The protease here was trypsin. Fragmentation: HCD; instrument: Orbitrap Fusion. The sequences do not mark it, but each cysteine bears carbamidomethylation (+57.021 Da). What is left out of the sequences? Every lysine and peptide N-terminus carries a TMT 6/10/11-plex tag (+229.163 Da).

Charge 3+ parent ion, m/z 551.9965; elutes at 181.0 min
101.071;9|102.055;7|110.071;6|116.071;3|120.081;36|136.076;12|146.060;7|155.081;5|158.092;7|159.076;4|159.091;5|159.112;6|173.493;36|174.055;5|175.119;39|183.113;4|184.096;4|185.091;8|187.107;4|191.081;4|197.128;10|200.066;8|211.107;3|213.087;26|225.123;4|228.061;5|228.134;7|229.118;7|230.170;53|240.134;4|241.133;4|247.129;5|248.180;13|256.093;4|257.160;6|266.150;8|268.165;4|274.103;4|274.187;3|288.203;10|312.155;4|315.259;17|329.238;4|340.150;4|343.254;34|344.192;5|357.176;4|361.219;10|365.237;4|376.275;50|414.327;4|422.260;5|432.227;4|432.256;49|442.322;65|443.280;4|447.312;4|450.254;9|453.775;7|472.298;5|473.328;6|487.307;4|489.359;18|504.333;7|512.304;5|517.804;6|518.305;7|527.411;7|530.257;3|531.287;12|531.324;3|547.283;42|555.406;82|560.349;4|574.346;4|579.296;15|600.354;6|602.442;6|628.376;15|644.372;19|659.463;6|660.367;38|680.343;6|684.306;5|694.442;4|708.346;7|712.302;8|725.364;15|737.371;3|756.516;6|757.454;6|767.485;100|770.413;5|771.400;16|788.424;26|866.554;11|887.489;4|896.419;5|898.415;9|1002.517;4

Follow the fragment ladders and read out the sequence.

The precursor's neutral mass is 1652.968 Da, given m/z 551.9965 and charge 3+.

For the y series, read from the C-terminus and start from water plus a proton (19.018):
y1 175.119: +156.101 = R
y2 274.187: +99.068 = V
y3 361.219: +87.032 = S
y4 432.256: +71.037 = A
y5 547.283: +115.027 = D
y6 660.367: +113.084 = L/I
y7 788.424: +128.057 = Q
y8 887.489: +99.065 = V
y9 1002.517: +115.028 = D
From the final y ion to the whole peptide (MH+): 651.46 = residues left unassigned

b fragments, read from the N-terminus, starting with one proton (1.007):
b1 343.254: +342.247 = L/I with the terminal +229.16
b2 442.322: +99.068 = V
b3 555.406: +113.084 = L/I
b5 767.485: +212.079 = a gap consistent with D + P
b6 866.554: +99.069 = V

Joining the ladders at b 555.406 and y 1002.517: 97.06 = P

IVLPDVQLDASVR, calculated mass 1652.966 Da, is the peptide that was matched. Caveat: nothing in these steps tells L from I.

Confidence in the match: very high, 99%
Ions assigned:
- Imm-Q, 101.071
- y1-NH3, 158.092
- int AS, 159.076
- int SV-CO, 159.112
- y1, 175.119
- int PD-CO, 185.091
- int SV, 187.107
- int PD, 213.087
- int VQ, 228.134
- int LD, 229.118
- cleaved tag, 230.170
- int DAS-H2O, 256.093
- y2-NH3, 257.160
- int DAS, 274.103
- y2, 274.187
- int PDV, 312.155
- a1, 315.259
- b1, 343.254
- y3-NH3, 344.192
- int QLD, 357.176
- y3, 361.219
- a2, 414.327
- y4, 432.256
- b2, 442.322
- a3, 527.411
- y5-NH3, 530.257
- y5, 547.283
- b3, 555.406
- y6, 660.367
- b5, 767.485
- y7-H2O, 770.413
- y7-NH3, 771.400
- y7, 788.424
- b6, 866.554
- y8, 887.489
- y9, 1002.517